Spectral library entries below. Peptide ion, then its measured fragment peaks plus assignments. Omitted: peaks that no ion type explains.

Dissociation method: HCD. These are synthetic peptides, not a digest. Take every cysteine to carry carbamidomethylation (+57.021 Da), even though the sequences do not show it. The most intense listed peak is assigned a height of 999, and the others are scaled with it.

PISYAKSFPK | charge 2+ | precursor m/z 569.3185
120.081 14 imm(F)
129.102 138 y1-H2O
130.086 18 y1-NH3
136.076 39 imm(Y)
147.113 53 y1
183.149 999 a2
200.139 43 int. AK
201.123 31 int. IS
211.144 298 b2
223.107 26 int. SY-CO
226.155 53 y2-H2O
244.166 249 y2
251.103 21 int. SY
280.166 31 b3-H2O
298.176 114 b3
322.138 23 int. SYA
363.204 26 int. YAK
391.237 55 y3
420.733 18 y7++
434.241 23 int. AKSF
443.229 24 b4-H2O
450.234 30 int. SYAK
461.243 16 b4
464.250 112 y8++
478.266 108 y4
496.265 14 b9++
520.792 77 y9++
532.278 25 b5
560.314 58 precursor-H2O++
606.362 83 y5
660.374 27 b6
677.398 131 y6
719.407 35 a7
747.410 21 b7
840.461 137 y7
866.473 16 a8
876.465 28 b8-H2O
894.475 44 b8
909.482 44 y8-H2O
927.494 936 y8
1022.568 14 y9-H2O
1040.578 168 y9
How sure: secure, 99%

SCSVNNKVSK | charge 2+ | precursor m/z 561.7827
129.102 470 y1-H2O
130.085 117 y1-NH3
147.113 282 y1
216.132 73 y2-H2O
220.075 187 a2
234.144 328 y2
248.070 476 b2
317.091 123 b3-H2O
333.213 89 y3
335.102 123 b3
357.186 86 int. NNK
416.158 89 b4-H2O
429.244 84 y8-H2O++
438.248 114 y8++
456.254 83 int. VNNK
461.304 84 y4
509.756 87 y9-NH3++
518.266 240 y9++
553.271 206 precursor-NH3++
575.351 111 y5
672.370 59 y6-NH3
689.393 410 y6
788.463 272 y7
857.477 67 y8-H2O
858.471 102 y8-NH3
872.396 54 b8-NH3
875.495 999 y8
889.423 196 b8
How sure: secure, 99%